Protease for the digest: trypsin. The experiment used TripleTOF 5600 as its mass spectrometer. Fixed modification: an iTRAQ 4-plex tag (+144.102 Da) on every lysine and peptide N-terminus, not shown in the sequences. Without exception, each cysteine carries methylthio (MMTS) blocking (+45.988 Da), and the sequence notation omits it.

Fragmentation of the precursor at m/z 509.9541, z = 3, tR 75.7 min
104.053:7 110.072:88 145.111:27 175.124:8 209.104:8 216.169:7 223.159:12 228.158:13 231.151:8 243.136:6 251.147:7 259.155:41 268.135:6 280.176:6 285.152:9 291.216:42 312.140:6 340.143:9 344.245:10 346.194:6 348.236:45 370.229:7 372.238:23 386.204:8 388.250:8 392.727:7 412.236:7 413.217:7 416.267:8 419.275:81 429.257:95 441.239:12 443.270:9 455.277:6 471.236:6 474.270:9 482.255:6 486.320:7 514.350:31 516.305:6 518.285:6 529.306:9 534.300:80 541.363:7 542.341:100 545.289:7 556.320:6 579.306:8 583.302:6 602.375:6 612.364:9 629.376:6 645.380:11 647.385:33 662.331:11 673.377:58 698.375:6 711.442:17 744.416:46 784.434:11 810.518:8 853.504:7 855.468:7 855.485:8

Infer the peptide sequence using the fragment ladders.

With m/z 509.9541 and charge 3+, the precursor has a neutral mass of 1526.840 Da.

y series (read from the C-terminus; start 19.018, water plus a proton):
y1 291.216: +272.198 = K(+144.10)
y2 348.236: +57.020 = G
y3 419.275: +71.039 = A
y4 534.300: +115.025 = D
y5 647.385: +113.085 = L/I
y6 784.434: +137.049 = H
y7 855.485: +71.051 = A
Between the last y ion and the whole peptide (MH+): 672.36 = a gap, left open

b ladder, starting at 1.007 for a proton, read from the N-terminus:
b1 259.155: +258.148 = N with the terminal +144.10
b2 372.238: +113.083 = L/I
b3 429.257: +57.019 = G
b4 542.341: +113.084 = L/I
b5 673.377: +131.036 = M
b6 744.416: +71.039 = A

The match is NIGIMAHIDAGK (calculated mass 1526.848 Da). Note that the steps do not separate L from I.

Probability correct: 99%
Fragment annotation:
104.053: imm. M
110.072: imm. H
145.111: intact tag
209.104: internal AH
259.155: b1
291.216: y1
340.143: internal MAH
344.245: a2
348.236: y2
372.238: b2
392.727: y6++
412.236: b3-NH3
419.275: y3
429.257: b3
441.239: b7++
514.350: a4
534.300: y4
542.341: b4
629.376: y5-H2O
647.385: y5
673.377: b5
744.416: b6
784.434: y6
855.485: y7